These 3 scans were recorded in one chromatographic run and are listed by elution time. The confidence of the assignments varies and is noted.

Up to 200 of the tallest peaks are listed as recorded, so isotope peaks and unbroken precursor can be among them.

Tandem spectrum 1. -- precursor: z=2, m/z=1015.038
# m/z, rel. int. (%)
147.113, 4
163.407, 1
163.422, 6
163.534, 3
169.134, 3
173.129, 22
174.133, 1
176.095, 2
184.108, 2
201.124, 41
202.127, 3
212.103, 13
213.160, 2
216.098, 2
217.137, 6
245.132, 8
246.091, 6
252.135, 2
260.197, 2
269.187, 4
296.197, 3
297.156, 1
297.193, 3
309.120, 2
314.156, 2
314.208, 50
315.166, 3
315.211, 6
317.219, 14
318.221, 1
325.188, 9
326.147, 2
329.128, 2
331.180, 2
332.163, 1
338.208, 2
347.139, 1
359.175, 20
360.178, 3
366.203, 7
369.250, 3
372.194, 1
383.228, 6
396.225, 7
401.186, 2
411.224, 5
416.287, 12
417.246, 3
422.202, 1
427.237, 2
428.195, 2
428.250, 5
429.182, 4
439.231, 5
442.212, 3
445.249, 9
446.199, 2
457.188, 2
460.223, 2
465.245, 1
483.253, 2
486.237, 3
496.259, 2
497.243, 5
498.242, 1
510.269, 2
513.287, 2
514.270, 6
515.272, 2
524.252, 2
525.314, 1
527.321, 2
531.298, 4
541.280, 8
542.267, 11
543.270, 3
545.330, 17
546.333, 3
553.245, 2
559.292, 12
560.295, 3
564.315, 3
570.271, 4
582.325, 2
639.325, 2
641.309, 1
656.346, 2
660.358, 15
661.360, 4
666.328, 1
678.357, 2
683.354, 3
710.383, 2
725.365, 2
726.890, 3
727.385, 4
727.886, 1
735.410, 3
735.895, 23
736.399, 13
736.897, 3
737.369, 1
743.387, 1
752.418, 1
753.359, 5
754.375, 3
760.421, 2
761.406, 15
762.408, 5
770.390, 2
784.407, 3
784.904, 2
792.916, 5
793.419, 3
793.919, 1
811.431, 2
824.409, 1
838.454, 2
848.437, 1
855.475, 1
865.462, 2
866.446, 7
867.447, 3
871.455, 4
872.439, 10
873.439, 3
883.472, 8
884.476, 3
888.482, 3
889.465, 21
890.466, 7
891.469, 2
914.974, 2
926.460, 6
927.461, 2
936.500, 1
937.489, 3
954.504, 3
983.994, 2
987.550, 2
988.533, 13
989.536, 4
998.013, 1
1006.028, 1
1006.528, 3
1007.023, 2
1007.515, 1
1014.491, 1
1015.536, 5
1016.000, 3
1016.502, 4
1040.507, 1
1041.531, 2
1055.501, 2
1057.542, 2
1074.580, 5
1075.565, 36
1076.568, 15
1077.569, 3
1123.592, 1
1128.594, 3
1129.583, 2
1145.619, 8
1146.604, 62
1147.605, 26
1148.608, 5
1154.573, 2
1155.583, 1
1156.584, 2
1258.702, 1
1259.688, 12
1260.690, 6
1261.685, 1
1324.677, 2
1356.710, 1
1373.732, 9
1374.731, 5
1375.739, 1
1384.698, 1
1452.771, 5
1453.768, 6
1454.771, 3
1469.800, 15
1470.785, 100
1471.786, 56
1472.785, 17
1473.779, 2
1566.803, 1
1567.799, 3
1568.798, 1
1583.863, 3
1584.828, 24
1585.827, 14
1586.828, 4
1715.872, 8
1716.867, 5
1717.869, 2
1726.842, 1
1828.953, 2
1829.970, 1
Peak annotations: no ion series assigned
First choice: no peptide assigned
A peptide near this m/z would explain some peaks: TVLMNPNIASVQTNEVGLK [z=2] - y1 at 147.113, b2 at 201.124, y2 at 260.197, b3 at 314.208, y3 at 317.219, y4 at 416.287, b4 at 445.249, y5 at 545.330, b5 at 559.292, b6 at 656.346, y7 at 760.421, b7 at 770.390, b8 at 883.472, y8 at 888.482, b9 at 954.504, y9 at 987.550, y10 at 1074.580, y11 at 1145.619, y12 at 1258.702, y14 at 1469.800

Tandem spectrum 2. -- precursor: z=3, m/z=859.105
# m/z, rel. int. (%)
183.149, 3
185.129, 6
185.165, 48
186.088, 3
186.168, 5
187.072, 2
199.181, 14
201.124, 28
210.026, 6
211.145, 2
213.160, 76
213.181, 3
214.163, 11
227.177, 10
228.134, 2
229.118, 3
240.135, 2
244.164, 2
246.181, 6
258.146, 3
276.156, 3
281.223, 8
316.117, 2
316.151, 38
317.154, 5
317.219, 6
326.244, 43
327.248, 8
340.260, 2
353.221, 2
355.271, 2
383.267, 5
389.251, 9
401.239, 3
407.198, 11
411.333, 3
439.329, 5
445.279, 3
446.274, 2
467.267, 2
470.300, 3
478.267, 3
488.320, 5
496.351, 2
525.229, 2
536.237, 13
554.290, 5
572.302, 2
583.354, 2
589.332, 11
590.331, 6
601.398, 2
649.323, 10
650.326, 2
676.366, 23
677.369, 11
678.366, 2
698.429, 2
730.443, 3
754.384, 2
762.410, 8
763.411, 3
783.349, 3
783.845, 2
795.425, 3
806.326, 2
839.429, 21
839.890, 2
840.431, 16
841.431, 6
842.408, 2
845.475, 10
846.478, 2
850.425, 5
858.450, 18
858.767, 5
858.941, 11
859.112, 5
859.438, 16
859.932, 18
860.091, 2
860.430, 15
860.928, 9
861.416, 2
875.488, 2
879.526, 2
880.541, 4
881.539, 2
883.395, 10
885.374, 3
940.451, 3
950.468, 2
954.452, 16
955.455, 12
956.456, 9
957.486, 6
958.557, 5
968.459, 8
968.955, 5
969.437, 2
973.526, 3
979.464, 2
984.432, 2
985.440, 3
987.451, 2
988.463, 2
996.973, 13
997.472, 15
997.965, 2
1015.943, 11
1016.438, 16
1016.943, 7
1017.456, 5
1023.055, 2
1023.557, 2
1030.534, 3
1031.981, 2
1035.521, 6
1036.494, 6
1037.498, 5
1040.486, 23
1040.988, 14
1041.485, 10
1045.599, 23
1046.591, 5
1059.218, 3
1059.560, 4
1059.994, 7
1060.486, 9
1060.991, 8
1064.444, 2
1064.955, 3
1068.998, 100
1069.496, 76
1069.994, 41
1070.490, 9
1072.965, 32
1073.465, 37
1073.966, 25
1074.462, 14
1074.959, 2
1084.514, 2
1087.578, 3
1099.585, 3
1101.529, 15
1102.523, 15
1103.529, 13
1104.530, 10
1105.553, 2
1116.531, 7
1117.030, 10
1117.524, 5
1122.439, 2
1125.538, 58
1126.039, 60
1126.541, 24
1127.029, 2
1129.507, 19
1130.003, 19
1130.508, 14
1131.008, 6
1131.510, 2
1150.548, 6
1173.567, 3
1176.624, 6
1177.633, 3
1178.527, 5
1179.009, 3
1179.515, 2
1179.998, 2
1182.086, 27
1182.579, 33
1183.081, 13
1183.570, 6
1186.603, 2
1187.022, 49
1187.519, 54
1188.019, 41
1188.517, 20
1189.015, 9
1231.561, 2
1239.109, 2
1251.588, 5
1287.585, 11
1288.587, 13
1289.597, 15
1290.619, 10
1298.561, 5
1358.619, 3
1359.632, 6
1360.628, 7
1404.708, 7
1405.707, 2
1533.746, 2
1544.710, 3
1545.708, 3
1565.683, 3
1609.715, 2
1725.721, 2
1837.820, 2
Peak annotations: no ion series assigned
First choice: unassigned

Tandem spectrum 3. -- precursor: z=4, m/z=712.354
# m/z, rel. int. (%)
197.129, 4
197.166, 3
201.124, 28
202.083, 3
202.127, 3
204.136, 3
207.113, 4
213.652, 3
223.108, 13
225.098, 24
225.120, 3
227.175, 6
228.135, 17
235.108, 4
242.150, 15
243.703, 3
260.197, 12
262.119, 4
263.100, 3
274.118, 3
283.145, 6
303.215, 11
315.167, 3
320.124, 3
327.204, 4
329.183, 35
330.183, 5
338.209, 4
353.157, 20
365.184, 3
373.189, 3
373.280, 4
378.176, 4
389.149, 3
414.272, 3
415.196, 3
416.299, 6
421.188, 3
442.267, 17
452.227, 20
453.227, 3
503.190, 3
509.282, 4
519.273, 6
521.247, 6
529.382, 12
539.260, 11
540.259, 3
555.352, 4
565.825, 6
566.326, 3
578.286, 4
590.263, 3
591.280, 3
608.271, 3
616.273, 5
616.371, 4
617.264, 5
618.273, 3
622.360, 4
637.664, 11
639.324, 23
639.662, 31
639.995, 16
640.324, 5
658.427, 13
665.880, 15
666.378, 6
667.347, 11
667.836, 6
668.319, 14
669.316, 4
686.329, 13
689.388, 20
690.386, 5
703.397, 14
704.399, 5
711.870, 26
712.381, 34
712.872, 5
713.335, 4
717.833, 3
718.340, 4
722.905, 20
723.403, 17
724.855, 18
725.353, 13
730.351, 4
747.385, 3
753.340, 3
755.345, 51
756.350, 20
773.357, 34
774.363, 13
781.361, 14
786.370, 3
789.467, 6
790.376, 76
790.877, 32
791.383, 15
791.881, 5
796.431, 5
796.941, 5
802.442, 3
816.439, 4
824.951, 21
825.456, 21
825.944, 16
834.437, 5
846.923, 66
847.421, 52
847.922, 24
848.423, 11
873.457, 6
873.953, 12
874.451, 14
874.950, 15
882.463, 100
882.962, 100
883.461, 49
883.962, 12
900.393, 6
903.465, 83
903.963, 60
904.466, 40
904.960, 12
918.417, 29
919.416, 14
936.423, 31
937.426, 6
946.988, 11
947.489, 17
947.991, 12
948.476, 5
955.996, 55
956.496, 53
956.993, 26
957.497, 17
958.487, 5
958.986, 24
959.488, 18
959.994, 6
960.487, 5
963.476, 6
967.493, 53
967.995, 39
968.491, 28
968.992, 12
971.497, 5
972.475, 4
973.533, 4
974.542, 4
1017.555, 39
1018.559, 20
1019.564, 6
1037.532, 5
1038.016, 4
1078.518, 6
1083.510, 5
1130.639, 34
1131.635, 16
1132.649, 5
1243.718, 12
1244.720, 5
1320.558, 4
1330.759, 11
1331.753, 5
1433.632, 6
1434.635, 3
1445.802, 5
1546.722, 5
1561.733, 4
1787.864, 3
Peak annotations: no ion series assigned
First choice: none found

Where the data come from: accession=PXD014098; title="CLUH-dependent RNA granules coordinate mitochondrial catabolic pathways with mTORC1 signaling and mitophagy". Sample: Mus musculus. Conditions of this sample: material: primary hepatocytes; genotype: liver-specific Cluh knockout. Digestion protease: trypsin. Setup: Q Exactive, HCD.